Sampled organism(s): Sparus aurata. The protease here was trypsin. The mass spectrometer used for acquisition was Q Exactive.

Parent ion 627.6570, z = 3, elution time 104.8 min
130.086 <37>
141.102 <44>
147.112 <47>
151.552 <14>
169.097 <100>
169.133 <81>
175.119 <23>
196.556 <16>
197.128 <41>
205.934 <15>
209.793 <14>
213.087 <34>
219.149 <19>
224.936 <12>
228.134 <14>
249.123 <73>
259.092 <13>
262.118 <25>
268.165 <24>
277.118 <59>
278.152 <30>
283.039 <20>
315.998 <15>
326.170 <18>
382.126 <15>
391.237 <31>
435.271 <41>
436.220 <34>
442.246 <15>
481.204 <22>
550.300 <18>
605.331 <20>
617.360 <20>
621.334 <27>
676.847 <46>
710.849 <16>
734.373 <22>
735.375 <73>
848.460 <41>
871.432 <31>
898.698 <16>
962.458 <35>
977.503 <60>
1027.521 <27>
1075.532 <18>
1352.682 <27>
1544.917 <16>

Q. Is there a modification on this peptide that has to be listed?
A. No reportable modification.

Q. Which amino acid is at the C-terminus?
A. Lysine, written K.

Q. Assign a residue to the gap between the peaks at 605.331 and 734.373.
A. Here the gap is 129.042, a match for glutamate (E) with its residue mass of 129.043.

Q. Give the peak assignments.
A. y1 (147.112), y2 (278.152), y3 (391.237), y5 (605.331), y6 (734.373), y7 (871.432), y7++ (436.220), y9 (1027.521), y12 (1352.682), y12++ (676.847), b2 (169.097), b3 (268.165), y1-NH3 (130.086), a2 (141.102), PDL internal (326.170), HEVD internal (481.204)

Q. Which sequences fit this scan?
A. APVFNPDLGVHEVDLMK (99%)

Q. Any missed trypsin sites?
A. None were missed.